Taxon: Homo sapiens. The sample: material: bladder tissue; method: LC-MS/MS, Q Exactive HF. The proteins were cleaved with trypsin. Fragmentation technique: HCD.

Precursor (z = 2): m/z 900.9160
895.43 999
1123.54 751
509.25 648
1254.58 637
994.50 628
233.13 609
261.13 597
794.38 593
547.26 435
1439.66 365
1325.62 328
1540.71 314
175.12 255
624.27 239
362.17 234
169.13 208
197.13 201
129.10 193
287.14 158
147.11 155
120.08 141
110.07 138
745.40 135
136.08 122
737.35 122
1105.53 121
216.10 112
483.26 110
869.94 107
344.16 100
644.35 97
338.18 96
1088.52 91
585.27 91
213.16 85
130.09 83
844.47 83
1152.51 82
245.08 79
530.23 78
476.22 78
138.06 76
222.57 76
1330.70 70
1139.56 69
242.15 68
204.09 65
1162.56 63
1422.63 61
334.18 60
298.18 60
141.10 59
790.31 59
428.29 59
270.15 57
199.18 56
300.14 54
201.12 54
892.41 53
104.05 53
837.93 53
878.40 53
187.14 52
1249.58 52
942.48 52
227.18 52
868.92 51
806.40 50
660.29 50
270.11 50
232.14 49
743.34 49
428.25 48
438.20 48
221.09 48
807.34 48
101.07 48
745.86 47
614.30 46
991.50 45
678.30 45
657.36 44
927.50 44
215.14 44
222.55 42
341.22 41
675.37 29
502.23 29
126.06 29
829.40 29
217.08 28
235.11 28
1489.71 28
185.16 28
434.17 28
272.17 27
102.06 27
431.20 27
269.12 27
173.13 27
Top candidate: M(ox)LTNAMEVTGLDGNYR 99%
Modifications: oxidation on M1
Elemental formula: C74H121N21O27S2
Calculated monoisotopic mass: 1799.8182 Da
Intensity explained: 73%
Protein: Serine/threonine-protein kinase mTOR (MTOR, P42345)
Organism: Homo sapiens
Stretches of unproven order: M1-L2, G13-N14
Labelled peaks: y8 895.43, y10 1123.54, y4 509.25, y11 1254.58, y9 994.50, a2 233.13, b2 261.13, y7 794.38, b5 547.26, y13 1439.66, y12 1325.62, y14 1540.71, y1 175.12, y5 624.27, b3 362.17, b2-CH4SO 197.13, int. TNA 287.14, Y immonium 136.08, y6 737.35, y10-H2O 1105.53, int. TN 216.10, b5-CH4SO 483.26, b3-H2O 344.16, y2 338.18, b5-NH3 530.23, b4 476.22, y13-NH3 1422.63, a3 334.18, b3-CH4SO 298.18, b7-NH3 790.31, int. VT 201.12, prec-NH3^2+ 892.41, M immonium 104.05, y8-NH3 878.40, int. LT-CO 187.14, prec-CH4SO^2+ 868.92, b6-H2O 660.29, b7-CH4SO 743.34, b7 807.34, b6-CH4SO 614.30, b6 678.30, int. LT 215.14, E immonium 102.06, int. AMEV 431.20, int. TNA-H2O 269.12, int. VT-CO 173.13